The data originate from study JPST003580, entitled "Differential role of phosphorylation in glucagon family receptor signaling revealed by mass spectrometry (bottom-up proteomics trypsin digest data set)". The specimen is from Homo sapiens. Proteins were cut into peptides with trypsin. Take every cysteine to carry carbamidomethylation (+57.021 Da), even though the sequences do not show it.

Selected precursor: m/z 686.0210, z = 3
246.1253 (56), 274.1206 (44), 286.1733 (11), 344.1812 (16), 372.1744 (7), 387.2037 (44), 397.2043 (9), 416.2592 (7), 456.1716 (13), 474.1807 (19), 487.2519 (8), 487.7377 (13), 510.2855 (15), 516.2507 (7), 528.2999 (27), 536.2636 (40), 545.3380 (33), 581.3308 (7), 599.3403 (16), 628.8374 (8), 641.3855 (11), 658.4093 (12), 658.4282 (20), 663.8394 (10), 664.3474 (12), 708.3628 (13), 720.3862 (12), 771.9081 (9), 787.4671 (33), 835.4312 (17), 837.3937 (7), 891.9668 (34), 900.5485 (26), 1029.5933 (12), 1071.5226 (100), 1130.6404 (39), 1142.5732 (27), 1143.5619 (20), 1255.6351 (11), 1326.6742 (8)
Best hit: CLLETLALAPHEEYIQR (prob. 0.99)
PTMs: only the fixed ones
Molecular formula: C91H146N24O28S
Monoisotopic mass: 2055.0459 Da
Mass error: -2.3 ppm
Protein's organism: Homo sapiens
Neutral mass: 2055.041 Da
Peak identities:
* 1071.5226 = y8
* 246.1253 = a2
* 274.1206 = b2
* 387.2037 = b3
* 536.2636 = y8(2+)
* 891.9668 = y15(2+)
* 835.4312 = y14(2+)
* 344.1812 = LET internal
* 708.3628 = y5
* 487.7377 = y7(2+)
* 720.3862 = y12(2+)
* 286.1733 = TLA internal
* 1255.6351 = y10
* 663.8394 = y11(2+)
* 1326.6742 = y11
* 416.2592 = y3
* 516.2507 = b4
* 837.3937 = y6